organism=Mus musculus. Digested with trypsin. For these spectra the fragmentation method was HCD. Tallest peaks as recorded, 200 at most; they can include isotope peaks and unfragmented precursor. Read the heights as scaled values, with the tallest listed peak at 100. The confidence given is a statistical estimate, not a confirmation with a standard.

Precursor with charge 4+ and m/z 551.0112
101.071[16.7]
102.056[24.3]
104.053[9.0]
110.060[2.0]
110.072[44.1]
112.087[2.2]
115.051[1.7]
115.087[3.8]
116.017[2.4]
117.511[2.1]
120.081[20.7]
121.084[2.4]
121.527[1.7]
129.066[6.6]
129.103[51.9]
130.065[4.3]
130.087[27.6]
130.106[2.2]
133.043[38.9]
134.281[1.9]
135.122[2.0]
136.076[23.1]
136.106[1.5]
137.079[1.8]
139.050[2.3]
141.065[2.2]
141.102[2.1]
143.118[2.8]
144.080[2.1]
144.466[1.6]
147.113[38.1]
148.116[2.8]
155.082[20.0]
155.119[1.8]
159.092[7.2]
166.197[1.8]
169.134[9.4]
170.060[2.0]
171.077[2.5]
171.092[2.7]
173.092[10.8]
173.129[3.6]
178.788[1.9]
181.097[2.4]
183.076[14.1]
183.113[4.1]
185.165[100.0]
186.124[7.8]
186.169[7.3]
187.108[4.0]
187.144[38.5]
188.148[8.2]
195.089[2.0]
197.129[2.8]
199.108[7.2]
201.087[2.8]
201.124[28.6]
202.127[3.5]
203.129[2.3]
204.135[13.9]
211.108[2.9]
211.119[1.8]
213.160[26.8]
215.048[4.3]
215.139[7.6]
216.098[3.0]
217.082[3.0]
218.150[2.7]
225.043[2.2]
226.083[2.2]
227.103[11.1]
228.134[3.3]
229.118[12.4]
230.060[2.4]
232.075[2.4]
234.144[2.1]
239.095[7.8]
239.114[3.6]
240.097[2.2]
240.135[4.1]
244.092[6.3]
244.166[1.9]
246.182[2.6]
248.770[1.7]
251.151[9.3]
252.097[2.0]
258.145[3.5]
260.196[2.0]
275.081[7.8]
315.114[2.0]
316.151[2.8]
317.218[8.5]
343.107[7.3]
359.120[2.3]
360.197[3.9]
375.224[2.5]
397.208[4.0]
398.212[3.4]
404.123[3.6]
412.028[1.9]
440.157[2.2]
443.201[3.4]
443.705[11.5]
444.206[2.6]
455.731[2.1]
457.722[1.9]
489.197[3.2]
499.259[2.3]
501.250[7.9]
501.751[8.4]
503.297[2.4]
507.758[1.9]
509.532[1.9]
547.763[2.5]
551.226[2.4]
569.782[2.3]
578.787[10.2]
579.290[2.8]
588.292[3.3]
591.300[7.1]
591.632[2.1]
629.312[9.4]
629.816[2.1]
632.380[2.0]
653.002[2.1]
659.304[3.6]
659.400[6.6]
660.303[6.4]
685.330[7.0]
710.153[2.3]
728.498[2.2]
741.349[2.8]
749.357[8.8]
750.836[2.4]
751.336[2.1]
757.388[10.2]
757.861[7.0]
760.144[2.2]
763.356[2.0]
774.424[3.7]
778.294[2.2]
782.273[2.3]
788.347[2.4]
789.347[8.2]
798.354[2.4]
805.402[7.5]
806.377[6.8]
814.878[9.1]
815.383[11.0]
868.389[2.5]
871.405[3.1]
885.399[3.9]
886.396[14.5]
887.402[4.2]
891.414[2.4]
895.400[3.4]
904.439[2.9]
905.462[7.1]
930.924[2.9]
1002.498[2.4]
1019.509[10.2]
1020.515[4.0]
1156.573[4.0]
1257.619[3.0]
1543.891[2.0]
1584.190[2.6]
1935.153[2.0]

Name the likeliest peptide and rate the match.
LVEAC(+57.02)NEQTHNMDRWLGK (99%)

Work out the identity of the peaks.
| m/z | ion |
|---|---|
| 101.071 | Q immonium |
| 102.056 | E immonium |
| 104.053 | M immonium |
| 110.072 | H immonium |
| 112.087 | R-17 immonium |
| 129.103 | y1-18 |
| 130.087 | y1-17 |
| 130.106 | y1-18 isotope |
| 133.043 | C(cam) immonium |
| 147.113 | y1 |
| 148.116 | y1 isotope |
| 159.092 | W immonium |
| 173.092 | int EA-28 |
| 183.076 | int EA-18 |
| 185.165 | a2 |
| 186.124 | y2-18 |
| 186.169 | a2 isotope |
| 187.108 | y2-17 |
| 201.087 | int EA |
| 201.124 | int VE-28 |
| 202.127 | int VE-28 isotope |
| 204.135 | y2 |
| 211.108 | int VE-18 |
| 211.119 | int TH-28 |
| 213.160 | b2 |
| 216.098 | int NE-28 |
| 226.083 | int NE-18 |
| 229.118 | int VE |
| 232.075 | int AC(+57.02) |
| 239.114 | int TH |
| 244.092 | int NE |
| 275.081 | int C(+57.02)N |
| 317.218 | y3 |
| 404.123 | int C(+57.02)NE |
| 501.250 | y8-18^2 |
| 501.751 | y8-18^2 isotope |
| 503.297 | y4 |
| 569.782 | y9-18^2 |
| 578.787 | y9^2 |
| 579.290 | y9^2 isotope |
| 629.312 | y10^2 |
| 629.816 | y10^2 isotope |
| 659.400 | y5 |
| 757.861 | y12^2 |
| 774.424 | y6 |
| 806.377 | y13-17^2 |
| 814.878 | y13^2 |
| 815.383 | y13^2 isotope |
| 905.462 | y7 |
| 1019.509 | y8 |
| 1020.515 | y8 isotope |
| 1156.573 | y9 |
| 1257.619 | y10 |

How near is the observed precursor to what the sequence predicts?
From the calculated m/z, 551.0111, an error of +0.2 ppm follows.

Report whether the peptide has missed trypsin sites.
Missed cleavage count: 1; located after R14.